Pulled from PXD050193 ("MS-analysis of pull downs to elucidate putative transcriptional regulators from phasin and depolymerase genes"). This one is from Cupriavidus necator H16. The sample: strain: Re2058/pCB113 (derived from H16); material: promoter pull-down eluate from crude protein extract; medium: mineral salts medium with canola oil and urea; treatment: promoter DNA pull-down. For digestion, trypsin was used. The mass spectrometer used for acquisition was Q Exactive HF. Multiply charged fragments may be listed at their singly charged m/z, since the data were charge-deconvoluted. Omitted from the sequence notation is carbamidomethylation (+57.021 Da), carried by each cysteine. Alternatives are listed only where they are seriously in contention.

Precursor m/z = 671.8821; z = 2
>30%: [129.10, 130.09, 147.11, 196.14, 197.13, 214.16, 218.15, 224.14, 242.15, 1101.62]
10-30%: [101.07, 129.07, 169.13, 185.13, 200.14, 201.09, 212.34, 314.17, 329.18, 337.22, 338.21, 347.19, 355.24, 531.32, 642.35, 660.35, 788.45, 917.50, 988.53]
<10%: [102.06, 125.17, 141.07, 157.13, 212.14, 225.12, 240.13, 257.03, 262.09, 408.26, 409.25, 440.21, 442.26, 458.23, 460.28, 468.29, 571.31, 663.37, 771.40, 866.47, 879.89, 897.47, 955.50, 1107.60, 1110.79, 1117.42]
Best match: QLLAEKEALEAK
How sure: 99%
Elemental formula: C59H103N15O20 | Precursor error: -0.5 ppm | Backbone bonds with an ion: 10 of 11 | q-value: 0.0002 | Neutral mass: 1341.750 Da | Residues whose order the peaks leave open: Q1-L2
Ion assignments:
mz,ion
101.07,a1
102.06,E immonium
129.10,y1-H2O
130.09,y1-NH3
147.11,y1
157.13,internal-LA-CO
185.13,internal-LA
200.14,y2-H2O
201.09,internal-AE
214.16,a2
218.15,y2
224.14,b2-H2O
225.12,b2-NH3
242.15,b2
314.17,internal-LAE
329.18,y3-H2O
337.22,b3-H2O
338.21,b3-NH3
347.19,y3
355.24,b3
408.26,b4-H2O
409.25,b4-NH3
442.26,y4-H2O
458.23,internal-AEKE
460.28,y4
531.32,y5
642.35,y6-H2O
660.35,y6
663.37,precursor-NH3²⁺
788.45,y7
866.47,b8-NH3
917.50,y8
988.53,y9
1101.62,y10
1107.60,b10-H2O